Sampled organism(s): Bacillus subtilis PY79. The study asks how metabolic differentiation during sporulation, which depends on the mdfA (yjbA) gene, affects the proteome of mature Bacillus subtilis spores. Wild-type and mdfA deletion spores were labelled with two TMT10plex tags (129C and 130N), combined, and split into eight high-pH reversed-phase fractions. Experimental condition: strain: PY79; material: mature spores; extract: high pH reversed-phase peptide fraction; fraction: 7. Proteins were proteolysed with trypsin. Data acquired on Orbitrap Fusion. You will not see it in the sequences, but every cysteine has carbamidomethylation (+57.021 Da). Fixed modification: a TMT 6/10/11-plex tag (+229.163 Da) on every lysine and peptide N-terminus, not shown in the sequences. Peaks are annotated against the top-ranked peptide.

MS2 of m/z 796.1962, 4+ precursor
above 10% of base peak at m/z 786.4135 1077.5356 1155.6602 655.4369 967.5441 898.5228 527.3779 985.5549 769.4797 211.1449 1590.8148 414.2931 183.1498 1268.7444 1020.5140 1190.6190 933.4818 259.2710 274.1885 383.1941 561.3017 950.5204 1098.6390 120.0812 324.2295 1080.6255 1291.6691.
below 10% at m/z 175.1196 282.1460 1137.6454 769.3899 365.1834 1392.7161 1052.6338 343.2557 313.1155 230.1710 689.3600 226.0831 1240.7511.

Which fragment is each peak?
175.12 y1 +R | 274.19 y2 +V | 561.30 y5 +SAE | 689.36 y6 +Q | 786.41 y7 +P | 933.48 y8 +F | 1020.51 y9 +S | 1077.54 y10 +G | 1190.62 y11 +I | 1291.67 y12 +T | 1392.72 y13 +T | 1590.81 y15 +PT | 343.26 b1 +L | 414.29 b2 +A | 527.38 b3 +L | 655.44 b4 +Q | 769.48 b5 +N | 898.52 b6 +E | 985.55 b7 +S | 1098.64 b8 +L | 1155.66 b9 +G | 1268.74 b10 +L | 769.39 y7-NH3 | 967.54 b7-H2O | 1080.63 b8-H2O | 1137.65 b9-H2O | 1240.75 a10 | 183.15 internal LP-CO | 211.14 internal LP | 324.23 internal LPL | 120.08 immonium F | 230.17 intact tag

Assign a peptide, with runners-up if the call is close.
LALQNESLGLPLLPTTTIGSFPQSAEVR
Estimated confidence: secure, 99%

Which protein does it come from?
5-methyltetrahydropteroyltriglutamate--homocysteine methyltransferase (metE, P80877), residues 418 to 445.

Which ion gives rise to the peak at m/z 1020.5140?
Ion: y9. m/z: 1020.5140. Corresponds to the last 9 residues (SFPQSAEVR), charge 1+.

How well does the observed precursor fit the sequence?
The m/z calculates to 796.1972, so the error is -1.3 ppm.